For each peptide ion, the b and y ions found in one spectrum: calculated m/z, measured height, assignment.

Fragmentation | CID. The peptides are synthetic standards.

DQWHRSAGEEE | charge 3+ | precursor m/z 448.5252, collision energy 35
  148.060=0.27 (y1)
  244.093=0.04 (b2)
  277.103=0.03 (y2)
  284.119=0.01 (b4^2+)
  362.170=0.01 (b5^2+)
  389.172=0.01 (y7^2+)
  406.146=0.02 (y3)
  441.204=0.01 (b7^2+)
  457.702=0.01 (y8^2+)
  463.167=0.01 (y4)
  534.204=0.52 (y5)
  534.236=0.52 (b9^2+)
  550.741=0.04 (y9^2+)
  567.231=0.01 (b4)
  598.758=1.00 (b10^2+)
  614.771=0.01 (y10^2+)
  621.236=0.01 (y6)
  723.332=0.01 (b5)
  777.337=0.01 (y7)
  810.364=0.01 (b6)
  881.401=0.01 (b7)
  914.396=0.01 (y8)
  938.423=0.01 (b8)
  1067.465=0.01 (b9)

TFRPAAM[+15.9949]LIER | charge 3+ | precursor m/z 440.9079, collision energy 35
  175.119=0.07 (y1)
  203.116=0.01 (b3^2+)
  209.126=0.04 (y3^2+)
  249.123=0.08 (b2)
  251.642=0.01 (b4^2+)
  265.668=0.07 (y4^2+)
  287.161=0.02 (b5^2+)
  304.162=0.24 (y2)
  322.679=0.10 (b6^2+)
  339.186=0.22 (y5^2+)
  374.705=0.06 (y6^2+)
  396.197=0.79 (b7^2+)
  405.224=0.07 (b3)
  417.246=0.54 (y3)
  452.739=0.28 (b8^2+)
  458.750=0.07 (y8^2+)
  502.277=0.02 (b4)
  509.281=0.13 (b9^2+)
  530.330=0.68 (y4)
  536.800=1.00 (y9^2+)
  573.314=0.11 (b5)
  610.334=0.18 (y10^2+)
  644.352=0.19 (b6)
  677.365=0.04 (y5)
  748.402=0.01 (y6)
  791.387=0.11 (b7)
  819.439=0.01 (y7)
  904.471=0.04 (b8)
  916.492=0.01 (y8)
  1146.598=0.01 (b10)

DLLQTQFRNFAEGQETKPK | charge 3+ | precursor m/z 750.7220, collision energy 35
  229.118=0.06 (b2)
  237.158=0.01 (y4^2+)
  244.166=0.06 (y2)
  342.202=0.07 (b3)
  365.708=0.01 (y6^2+)
  372.261=0.03 (y3)
  394.219=0.07 (y7^2+)
  458.740=0.04 (y8^2+)
  470.261=0.03 (b4)
  473.308=0.09 (y4)
  494.259=0.04 (y9^2+)
  501.772=0.01 (b8^2+)
  558.793=0.04 (b9^2+)
  567.793=0.03 (y10^2+)
  571.309=0.04 (b5)
  602.351=0.11 (y5)
  624.815=0.05 (y11^2+)
  632.328=0.15 (b10^2+)
  667.846=0.08 (b11^2+)
  699.367=0.02 (b6)
  702.865=0.19 (y12^2+)
  730.409=0.08 (y6)
  732.367=0.08 (b12^2+)
  760.878=0.03 (b13^2+)
  776.399=0.36 (y13^2+)
  787.431=0.27 (y7)
  824.908=0.04 (b14^2+)
  840.429=0.27 (y14^2+)
  846.436=0.03 (b7)
  889.429=0.08 (b15^2+)
  890.952=1.00 (y15^2+)
  916.473=0.25 (y8)
  939.953=0.04 (b16^2+)
  987.511=0.19 (y9)
  1002.537=0.14 (b8)
  1004.000=0.09 (b17^2+)
  1011.524=0.53 (y17^2+)
  1052.526=0.02 (b18^2+)
  1116.580=0.06 (b9)
  1134.579=0.02 (y10)
  1248.622=0.02 (y11)
  1263.648=0.04 (b10)
  1334.685=0.05 (b11)
  1463.728=0.05 (b12)
  1520.749=0.01 (b13)
  1551.791=0.01 (y13)
  1648.808=0.01 (b14)
  1777.850=0.01 (b15)
  1878.898=0.01 (b16)

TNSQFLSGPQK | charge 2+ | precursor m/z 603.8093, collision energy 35
  216.098=0.27 (b2)
  275.171=0.05 (y2)
  303.130=0.10 (b3)
  315.184=0.07 (y6^2+)
  372.224=0.18 (y3)
  429.246=0.80 (y4)
  431.188=0.11 (b4)
  496.264=0.20 (y9^2+)
  516.278=1.00 (y5)
  553.285=0.12 (y10^2+)
  578.257=0.18 (b5)
  629.362=0.57 (y6)
  691.341=0.22 (b6)
  776.430=0.74 (y7)
  778.373=0.18 (b7)
  835.394=0.13 (b8)
  904.489=0.23 (y8)
  932.447=0.03 (b9)
  991.521=0.81 (y9)
  1060.506=0.17 (b10)
  1105.564=0.01 (y10)

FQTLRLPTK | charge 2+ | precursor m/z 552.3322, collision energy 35
  248.160=0.02 (y2)
  276.134=0.27 (b2)
  307.703=0.01 (y5^2+)
  323.687=0.01 (b5^2+)
  345.213=0.18 (y3)
  364.245=0.04 (y6^2+)
  377.182=0.05 (b3)
  380.229=0.01 (b6^2+)
  414.769=0.06 (y7^2+)
  428.756=0.01 (b7^2+)
  458.297=0.12 (y4)
  478.798=0.10 (y8^2+)
  479.279=0.09 (b8^2+)
  490.266=0.01 (b4)
  614.398=0.10 (y5)
  646.367=0.17 (b5)
  727.482=0.20 (y6)
  759.451=0.33 (b6)
  828.530=1.00 (y7)
  856.504=0.01 (b7)
  956.589=0.01 (y8)
  957.552=0.22 (b8)